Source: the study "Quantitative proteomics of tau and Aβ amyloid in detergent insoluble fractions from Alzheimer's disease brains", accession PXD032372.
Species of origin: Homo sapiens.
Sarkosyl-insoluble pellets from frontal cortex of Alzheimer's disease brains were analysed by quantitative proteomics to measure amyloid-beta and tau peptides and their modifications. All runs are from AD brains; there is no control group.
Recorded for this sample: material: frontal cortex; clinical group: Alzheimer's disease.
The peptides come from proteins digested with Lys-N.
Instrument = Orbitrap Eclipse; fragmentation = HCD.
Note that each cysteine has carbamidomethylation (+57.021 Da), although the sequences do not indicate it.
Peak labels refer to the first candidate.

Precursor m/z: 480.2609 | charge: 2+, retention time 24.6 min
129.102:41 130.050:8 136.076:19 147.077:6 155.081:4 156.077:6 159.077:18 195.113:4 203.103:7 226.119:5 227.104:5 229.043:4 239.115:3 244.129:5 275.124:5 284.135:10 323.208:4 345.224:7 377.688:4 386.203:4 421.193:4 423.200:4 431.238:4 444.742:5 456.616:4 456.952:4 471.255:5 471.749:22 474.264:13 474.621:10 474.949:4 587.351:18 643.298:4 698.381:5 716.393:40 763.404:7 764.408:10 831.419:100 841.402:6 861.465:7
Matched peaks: y(3) +RVA (345.22) | y(4) +E (474.26) | y(5) +L (587.35) | y(6) +E (716.39) | y(7) +D (831.42) | b(2) +KD (244.13) | b(6)^2 (386.20) | y(6)-H2O (698.38) | b(2)-H2O (226.12) | b(2)-NH3 (227.10) | b(6)-NH3^2 (377.69) | prec-H2O^2 (471.26) | prec-NH3^2 (471.75)
Ranked matches:
1. KDELERVA (99%)
Formula: C40H70N12O15; Monoisotopic mass: 958.5084 Da; Error: -1.2 ppm; Intensity explained: 52%; Bond coverage: 6 of 7; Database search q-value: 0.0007; Protein match: Small ribosomal subunit protein uS7 (RPS5, P46782); Protein positions: 193-200; Protein's organism: Homo sapiens; Observed mass: 958.507 Da; Residues the ladder does not order: V7-A8